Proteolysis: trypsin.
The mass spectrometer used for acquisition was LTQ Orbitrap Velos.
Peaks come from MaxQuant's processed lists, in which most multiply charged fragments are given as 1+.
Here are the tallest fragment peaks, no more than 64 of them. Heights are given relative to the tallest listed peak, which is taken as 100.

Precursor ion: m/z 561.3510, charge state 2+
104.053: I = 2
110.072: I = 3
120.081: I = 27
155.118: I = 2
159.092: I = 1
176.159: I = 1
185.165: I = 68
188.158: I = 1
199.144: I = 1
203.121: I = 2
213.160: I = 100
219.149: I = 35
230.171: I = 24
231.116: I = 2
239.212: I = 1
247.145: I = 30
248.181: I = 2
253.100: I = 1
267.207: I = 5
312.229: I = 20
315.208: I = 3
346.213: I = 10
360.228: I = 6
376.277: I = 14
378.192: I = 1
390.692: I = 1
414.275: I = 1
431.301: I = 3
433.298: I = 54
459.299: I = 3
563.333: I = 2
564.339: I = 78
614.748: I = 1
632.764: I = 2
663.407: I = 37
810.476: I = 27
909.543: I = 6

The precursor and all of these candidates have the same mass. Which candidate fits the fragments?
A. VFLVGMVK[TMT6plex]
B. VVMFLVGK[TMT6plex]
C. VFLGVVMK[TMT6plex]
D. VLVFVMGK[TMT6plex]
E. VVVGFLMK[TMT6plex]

D, which is VLVFVMGK[TMT6plex]. Matched b and y fragment ions: 5 for A, 3 for B, 3 for C, 9 for D and 2 for E.

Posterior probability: 99%
Annotation: 104.053 = imm(M), 120.081 = imm(F), 185.165 = a2, 203.121 = int(VM-CO), 213.160 = b2, 219.149 = int(VF-CO), 230.171 = cleaved tag, 231.116 = int(VM), 247.145 = int(VF), 312.229 = b3, 346.213 = int(VFV), 360.228 = int(LVF), 376.277 = y1, 431.301 = a4, 433.298 = y2, 459.299 = b4, 564.339 = y3, 663.407 = y4, 810.476 = y5, 909.543 = y6